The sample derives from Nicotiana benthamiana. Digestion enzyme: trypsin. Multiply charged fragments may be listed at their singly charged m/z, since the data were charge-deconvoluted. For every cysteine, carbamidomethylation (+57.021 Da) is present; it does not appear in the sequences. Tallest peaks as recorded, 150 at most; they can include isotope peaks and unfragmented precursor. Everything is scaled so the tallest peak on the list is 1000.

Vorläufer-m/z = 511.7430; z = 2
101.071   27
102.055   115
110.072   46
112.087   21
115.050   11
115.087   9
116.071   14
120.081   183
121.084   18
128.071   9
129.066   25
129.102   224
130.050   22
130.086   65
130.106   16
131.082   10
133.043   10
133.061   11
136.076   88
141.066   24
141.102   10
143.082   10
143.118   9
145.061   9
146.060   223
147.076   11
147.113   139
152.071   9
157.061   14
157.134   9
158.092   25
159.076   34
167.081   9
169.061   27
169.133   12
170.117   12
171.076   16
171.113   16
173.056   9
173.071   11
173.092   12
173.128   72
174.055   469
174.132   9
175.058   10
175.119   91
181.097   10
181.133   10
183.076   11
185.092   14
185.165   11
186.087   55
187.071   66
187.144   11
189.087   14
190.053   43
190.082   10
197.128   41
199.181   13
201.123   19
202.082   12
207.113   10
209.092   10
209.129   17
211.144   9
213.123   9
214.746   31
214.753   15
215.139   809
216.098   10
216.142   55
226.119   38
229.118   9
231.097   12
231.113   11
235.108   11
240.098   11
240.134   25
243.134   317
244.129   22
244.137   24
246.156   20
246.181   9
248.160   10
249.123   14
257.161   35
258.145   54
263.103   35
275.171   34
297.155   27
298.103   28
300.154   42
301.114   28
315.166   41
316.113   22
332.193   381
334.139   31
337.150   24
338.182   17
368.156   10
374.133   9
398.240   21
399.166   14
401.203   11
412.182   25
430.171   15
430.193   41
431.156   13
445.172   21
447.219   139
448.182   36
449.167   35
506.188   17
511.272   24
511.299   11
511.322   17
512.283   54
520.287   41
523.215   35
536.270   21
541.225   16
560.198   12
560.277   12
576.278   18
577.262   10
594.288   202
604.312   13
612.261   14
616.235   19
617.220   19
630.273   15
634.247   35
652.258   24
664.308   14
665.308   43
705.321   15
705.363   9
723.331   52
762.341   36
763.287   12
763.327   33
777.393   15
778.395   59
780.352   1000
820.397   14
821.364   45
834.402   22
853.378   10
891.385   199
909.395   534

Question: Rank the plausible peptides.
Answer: IEGEFDGQK
Probability correct: 99%
Other contenders: none found

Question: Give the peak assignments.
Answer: 780.35 is y7+, 215.14 is a2+, 909.40 is y8+, 332.19 is y3+, 243.13 is b2+, 129.10 is y1-H2O+, 594.29 is y5+, 891.39 is y8-H2O+, 120.08 is imm(F), 147.11 is y1+, 447.22 is y4+, 102.06 is imm(E), 187.07 is internal EG, 130.09 is y1-NH3+, 216.14 is a2+ iso1, 186.09 is internal GQ, 258.15 is y2-NH3+, 723.33 is y6+, 300.15 is b3+, 315.17 is y3-NH3+, 430.19 is y4-NH3+, 762.34 is y7-H2O+, 448.18 is internal FDGQ, 257.16 is y2-H2O+, 449.17 is internal GEFD, 263.10 is internal FD, 275.17 is y2+, 159.08 is internal EG-CO, 763.33 is y7-NH3+, 334.14 is internal GEF, 298.10 is internal EGE-H2O, 301.11 is internal DGQ, 101.07 is imm(Q), 169.06 is internal EG-H2O, 158.09 is internal GQ-CO, 244.14 is b2+ iso1, 316.11 is internal EGE, 121.08 is imm(F) iso1, 130.11 is y1-H2O+ iso1, 705.32 is y6-H2O+, 235.11 is internal FD-CO, 577.26 is y5-NH3+, 173.06 is internal DG, 145.06 is internal DG-CO

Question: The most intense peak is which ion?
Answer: m/z 780.352 is y7+: the last 7 residues (GEFDGQK), charge 1+.

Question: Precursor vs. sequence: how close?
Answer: Against the calculated m/z of 511.7431, the error is -0.2 ppm.